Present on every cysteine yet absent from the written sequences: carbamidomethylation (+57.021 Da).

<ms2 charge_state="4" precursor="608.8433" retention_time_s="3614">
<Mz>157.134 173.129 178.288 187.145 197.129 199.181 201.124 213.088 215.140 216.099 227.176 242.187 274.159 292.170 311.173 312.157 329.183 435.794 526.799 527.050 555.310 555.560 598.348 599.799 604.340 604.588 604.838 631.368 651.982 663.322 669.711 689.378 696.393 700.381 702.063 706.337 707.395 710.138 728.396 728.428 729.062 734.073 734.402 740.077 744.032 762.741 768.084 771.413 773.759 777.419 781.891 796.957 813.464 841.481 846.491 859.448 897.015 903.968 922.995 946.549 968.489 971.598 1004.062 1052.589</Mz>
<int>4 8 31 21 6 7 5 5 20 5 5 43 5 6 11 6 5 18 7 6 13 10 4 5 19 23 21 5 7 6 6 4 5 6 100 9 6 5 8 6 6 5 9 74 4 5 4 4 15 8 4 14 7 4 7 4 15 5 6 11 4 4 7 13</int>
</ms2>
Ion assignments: 187.145: y3++ +LIK | 435.794: y7++ | 728.428: y12++ | 796.957: y13++ +H | 846.491: y14++ +V | 897.015: y15++ +T | 598.348: y15+++ | 946.549: y16++ +V | 631.368: y16+++ | 1004.062: y17++ +D | 669.711: y17+++ | 1052.589: y18++ +P | 702.063: y18+++ | 526.799: y18++++ | 740.077: y19+++ +N | 555.310: y19++++ | 773.759: y20+++ +T | 215.140: b2+ +LT | 329.183: b3+ +N | 781.891: b14++ | 242.187: y2-H2O+ | 197.129: b2-H2O+ | 311.173: b3-H2O+ | 312.157: b3-NH3+ | 604.340: prec-H2O++++ | 604.588: prec-NH3++++ | 173.129: VT-CO internal | 199.181: LL-CO internal | 201.124: VT internal | 213.088: PD internal | 216.099: TN internal | 227.176: LL internal | 527.050: y18++++ iso1 | 555.560: y19++++ iso1 | 604.838: prec-NH3++++ iso1
Sequences that fit:
1. LTNPDVTVHLEVEDDRLLLIK	99%
Mods: none
Chemical formula: C108H182N28O35
Calculated monoisotopic mass: 2431.3322 Da
Mass error: +4.9 ppm
Intensity explained: 75%
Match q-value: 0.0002
Observed mass: 2431.344 Da
Order not shown by the fragments: L10-D14, D15-L18, L19-K21

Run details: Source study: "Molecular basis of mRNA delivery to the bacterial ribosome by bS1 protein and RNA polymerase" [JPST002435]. The sample material stems from Escherichia coli. Digested with trypsin. Tandem mass spectra were obtained on Orbitrap Fusion Lumos by means of HCD fragmentation.